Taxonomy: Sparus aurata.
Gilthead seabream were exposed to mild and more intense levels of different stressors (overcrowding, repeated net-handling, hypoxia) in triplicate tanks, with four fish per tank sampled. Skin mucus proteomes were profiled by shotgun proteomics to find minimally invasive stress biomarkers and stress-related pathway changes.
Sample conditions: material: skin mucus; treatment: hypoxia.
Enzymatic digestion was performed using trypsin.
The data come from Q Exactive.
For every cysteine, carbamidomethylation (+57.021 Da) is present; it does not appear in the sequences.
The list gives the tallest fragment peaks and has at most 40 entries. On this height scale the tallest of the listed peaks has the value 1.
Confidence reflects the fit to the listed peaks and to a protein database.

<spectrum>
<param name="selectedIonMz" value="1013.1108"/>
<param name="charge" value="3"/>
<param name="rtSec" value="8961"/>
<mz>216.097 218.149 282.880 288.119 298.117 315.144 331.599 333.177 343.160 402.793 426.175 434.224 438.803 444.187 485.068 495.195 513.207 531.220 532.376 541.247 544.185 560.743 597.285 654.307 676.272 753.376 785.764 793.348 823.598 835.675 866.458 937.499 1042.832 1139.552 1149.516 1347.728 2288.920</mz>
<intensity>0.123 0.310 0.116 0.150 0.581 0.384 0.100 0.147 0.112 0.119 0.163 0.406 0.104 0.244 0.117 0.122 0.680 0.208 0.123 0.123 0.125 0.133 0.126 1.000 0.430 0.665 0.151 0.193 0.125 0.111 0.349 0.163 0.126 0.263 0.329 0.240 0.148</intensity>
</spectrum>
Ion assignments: 218.149 [y2 +AK]; 333.177 [y3 +D]; 434.224 [y4 +T]; 597.285 [y5 +Y]; 654.307 [y6 +G]; 753.376 [y7 +V]; 866.458 [y8 +I]; 937.499 [y9 +A]; 1139.552 [y11 +DS]; 444.187 [b3 +(+42.01)-SWQ]; 531.220 [b4 +S]; 793.348 [b6 +YV]; 1149.516 [b9 +ENL]; 298.117 [b2-H2O]; 426.175 [b3-H2O]; 513.207 [b4-H2O]; 676.272 [b5-H2O]; 216.097 [int(QS)]; 288.119 [int(TDA)]; 315.144 [int(WQ)]; 343.160 [int(VEN)]
Sequence: (+42.01)-SWQSYVENLMADGSCQDSAIVGYTDAK
How sure: 0.99
Other contenders: none in contention
Modified residues: acetylation on the N-terminus
Elemental formula: C129H193N33O48S2
Monoisotopic mass: 3036.3117 Da
Precursor error: -0.4 ppm
Bond coverage: 13 of 26
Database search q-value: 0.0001
Source protein: Profilin (PFN2, A0A671ULN2)
Protein positions: 2-28
Observed mass: 3036.311 Da